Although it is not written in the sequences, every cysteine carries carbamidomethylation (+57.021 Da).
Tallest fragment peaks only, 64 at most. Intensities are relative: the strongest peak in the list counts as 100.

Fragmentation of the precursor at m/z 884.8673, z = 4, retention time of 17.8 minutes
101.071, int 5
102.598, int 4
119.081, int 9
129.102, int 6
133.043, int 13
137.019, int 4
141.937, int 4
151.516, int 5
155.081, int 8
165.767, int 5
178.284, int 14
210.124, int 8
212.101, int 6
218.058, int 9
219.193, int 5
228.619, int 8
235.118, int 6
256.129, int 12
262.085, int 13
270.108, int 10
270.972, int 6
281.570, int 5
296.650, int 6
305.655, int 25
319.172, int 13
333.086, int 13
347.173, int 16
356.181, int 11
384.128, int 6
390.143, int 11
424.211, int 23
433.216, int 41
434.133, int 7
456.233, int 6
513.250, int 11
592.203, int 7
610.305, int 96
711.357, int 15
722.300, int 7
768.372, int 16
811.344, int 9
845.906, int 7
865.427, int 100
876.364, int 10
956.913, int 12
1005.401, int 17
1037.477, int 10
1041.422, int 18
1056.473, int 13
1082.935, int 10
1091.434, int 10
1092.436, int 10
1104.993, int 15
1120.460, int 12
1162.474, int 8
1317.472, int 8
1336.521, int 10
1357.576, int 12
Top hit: TCQLNGHWSGSQPHCSGDATGTCGDPGTPGHGSR (0.90)
Mods: only the fixed ones; Elemental formula: C140H210N50O53S3; Precursor mass error: -1.0 ppm; Cleavages seen: 14 of 33; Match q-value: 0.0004; Species: Homo sapiens
Fragment assignments:
101.071, int 5 (immonium Q)
102.598, int 4 (unassigned)
119.081, int 9 (unassigned)
129.102, int 6 (unassigned)
133.043, int 13 (immonium C(cam))
137.019, int 4 (unassigned)
141.937, int 4 (unassigned)
151.516, int 5 (unassigned)
155.081, int 8 (int(PG))
165.767, int 5 (unassigned)
178.284, int 14 (unassigned)
210.124, int 8 (unassigned)
212.101, int 6 (unassigned)
218.058, int 9 (int(CG))
219.193, int 5 (unassigned)
228.619, int 8 (y_4(2+))
235.118, int 6 (int(PH))
256.129, int 12 (int(PGT))
262.085, int 13 (b_2)
270.108, int 10 (int(GDP))
270.972, int 6 (unassigned)
281.570, int 5 (unassigned)
296.650, int 6 (y_6-H2O(2+))
305.655, int 25 (y_6(2+))
319.172, int 13 (y_3)
333.086, int 13 (int(CGD))
347.173, int 16 (y_7-H2O(2+))
356.181, int 11 (y_7(2+))
384.128, int 6 (unassigned)
390.143, int 11 (b_3)
424.211, int 23 (y_9-H2O(2+))
433.216, int 41 (y_9(2+))
434.133, int 7 (int(TCGD))
456.233, int 6 (y_4)
513.250, int 11 (y_5)
592.203, int 7 (unassigned)
610.305, int 96 (y_6)
711.357, int 15 (y_7)
722.300, int 7 (unassigned)
768.372, int 16 (y_8)
811.344, int 9 (b_7)
845.906, int 7 (unassigned)
865.427, int 100 (y_9)
876.364, int 10 (unassigned)
956.913, int 12 (unassigned)
1005.401, int 17 (b_18(2+))
1037.477, int 10 (y_11)
1041.422, int 18 (unassigned)
1056.473, int 13 (unassigned)
1082.935, int 10 (b_20-NH3(2+))
1091.434, int 10 (b_20(2+))
1092.436, int 10 (b_32(3+))
1104.993, int 15 (unassigned)
1120.460, int 12 (unassigned)
1162.474, int 8 (unassigned)
1317.472, int 8 (unassigned)
1336.521, int 10 (b_25(2+))
1357.576, int 12 (unassigned)

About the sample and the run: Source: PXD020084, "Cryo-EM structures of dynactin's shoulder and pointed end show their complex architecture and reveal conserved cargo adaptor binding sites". Organism(s): Homo sapiens. The sample: run type: fraction series; material: purified dynactin complex from brain; treatment: BS3 crosslinking; dose: 1.5 mM BS3; time: 2 hours crosslinking at 4 °C; extract: peptide size exclusion crosslink enrichment; fraction: SEC fraction 10. Proteolytic enzyme: trypsin. Run on Orbitrap Fusion Lumos.